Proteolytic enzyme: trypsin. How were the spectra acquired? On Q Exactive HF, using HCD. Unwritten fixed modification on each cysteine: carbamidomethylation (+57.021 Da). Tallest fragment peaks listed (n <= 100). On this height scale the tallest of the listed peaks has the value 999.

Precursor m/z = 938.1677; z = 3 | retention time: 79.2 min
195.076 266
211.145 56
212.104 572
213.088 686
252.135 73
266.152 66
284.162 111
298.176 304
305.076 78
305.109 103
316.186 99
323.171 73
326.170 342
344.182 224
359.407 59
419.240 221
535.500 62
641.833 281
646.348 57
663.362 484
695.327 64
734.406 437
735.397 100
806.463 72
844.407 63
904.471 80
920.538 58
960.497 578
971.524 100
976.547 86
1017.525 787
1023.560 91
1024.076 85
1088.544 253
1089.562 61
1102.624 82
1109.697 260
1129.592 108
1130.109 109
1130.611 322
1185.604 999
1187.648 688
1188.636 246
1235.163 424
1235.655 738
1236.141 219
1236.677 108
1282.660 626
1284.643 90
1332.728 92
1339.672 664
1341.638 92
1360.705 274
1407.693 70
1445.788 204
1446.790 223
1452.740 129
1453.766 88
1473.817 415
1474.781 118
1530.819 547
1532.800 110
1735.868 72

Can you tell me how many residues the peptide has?
26 residues long.

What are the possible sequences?
(ac)-TSLPNPDNRPLLIGPPAGPEAPFPFR
Confidence in the match: near certain, 99%
Could also be: -

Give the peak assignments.
211.145 [int. LP], 212.104 [int. PN], 213.088 [b2-H2O], 252.135 [int. GPP], 266.152 [int. PPA], 298.176 [int. SLP], 316.186 [a3], 323.171 [int. GPPA], 326.170 [b3-H2O], 344.182 [b3], 419.240 [y3], 641.833 [y12^2+], 646.348 [y5-NH3], 663.362 [y5], 734.406 [y6], 960.497 [y8], 1017.525 [y9], 1023.560 [y19^2+], 1088.544 [y10], 1129.592 [y21^2+], 1185.604 [y11], 1188.636 [b23-H2O^2+], 1235.163 [y23^2+], 1235.655 [y23^2+ isotope], 1282.660 [y12], 1332.728 [a12], 1339.672 [y13], 1360.705 [b12], 1452.740 [y14], 1473.817 [b13], 1530.819 [b14]

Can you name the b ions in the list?
b3, b12, b13 and b14.